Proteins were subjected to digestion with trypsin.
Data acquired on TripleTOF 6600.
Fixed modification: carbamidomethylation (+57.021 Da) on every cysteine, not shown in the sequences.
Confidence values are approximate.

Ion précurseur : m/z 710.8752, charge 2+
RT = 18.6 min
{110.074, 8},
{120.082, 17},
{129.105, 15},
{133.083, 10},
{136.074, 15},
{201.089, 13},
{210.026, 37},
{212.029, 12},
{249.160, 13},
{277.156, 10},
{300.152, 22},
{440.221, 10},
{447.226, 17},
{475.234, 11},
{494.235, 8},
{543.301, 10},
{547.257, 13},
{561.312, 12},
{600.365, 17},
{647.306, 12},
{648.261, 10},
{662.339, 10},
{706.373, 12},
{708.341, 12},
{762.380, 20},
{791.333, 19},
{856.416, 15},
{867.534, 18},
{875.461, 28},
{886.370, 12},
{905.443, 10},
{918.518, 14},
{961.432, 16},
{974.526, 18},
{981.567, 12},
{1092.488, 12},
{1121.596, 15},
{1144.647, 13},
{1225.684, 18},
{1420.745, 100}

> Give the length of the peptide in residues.
It contains 13 residues.

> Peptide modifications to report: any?
Nope.

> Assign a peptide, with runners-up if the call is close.
AEVFVLSKEEGGR
Match confidence: secure
Alternatives: none

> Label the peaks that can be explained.
1420.745 is prec; 875.461 is y8; 300.152 is b3; 762.380 is y7; 974.526 is y9; 447.226 is b4; 120.082 is immonium F; 1121.596 is y10; 547.257 is y5; 201.089 is b2; 561.312 is y10^2+

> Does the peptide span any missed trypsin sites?
1; cleavage was missed after K8.

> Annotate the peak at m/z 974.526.
What appears at m/z 974.526 is y9, namely the last 9 residues (VLSKEEGGR), charge 1+.